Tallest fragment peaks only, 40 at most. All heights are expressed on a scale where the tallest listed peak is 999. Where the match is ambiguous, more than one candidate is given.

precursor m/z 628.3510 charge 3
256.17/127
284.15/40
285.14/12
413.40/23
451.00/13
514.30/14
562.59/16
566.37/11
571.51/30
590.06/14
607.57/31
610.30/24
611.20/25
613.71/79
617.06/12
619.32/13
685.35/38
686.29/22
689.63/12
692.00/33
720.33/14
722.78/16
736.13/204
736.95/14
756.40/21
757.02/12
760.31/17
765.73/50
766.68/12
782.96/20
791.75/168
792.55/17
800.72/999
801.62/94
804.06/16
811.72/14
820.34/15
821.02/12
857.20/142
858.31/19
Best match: (+57.02)-LLETIDQLHLEFAKR
Est. probability: 80%
Neutral mass: 1882.031 Da
Annotated peaks:
| m/z | ion |
|---|---|
| 256.17 | a2 |
| 284.15 | b2 |
| 413.40 | b3 |
| 571.51 | y9²⁺ |
| 685.35 | y11²⁺ |
| 736.13 | y12²⁺ |
| 791.75 | y13-H2O²⁺ or y13-NH3²⁺ |
| 800.72 | y13²⁺ |
| 857.20 | y14²⁺ |

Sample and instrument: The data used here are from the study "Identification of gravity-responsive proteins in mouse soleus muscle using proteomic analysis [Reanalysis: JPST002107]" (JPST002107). This one is from Mus musculus. The protein sample was treated with trypsin for digestion. MS/MS on LTQ Orbitrap Elite, fragmentation by CID. Expect fragment mass errors of up to 0.5 m/z.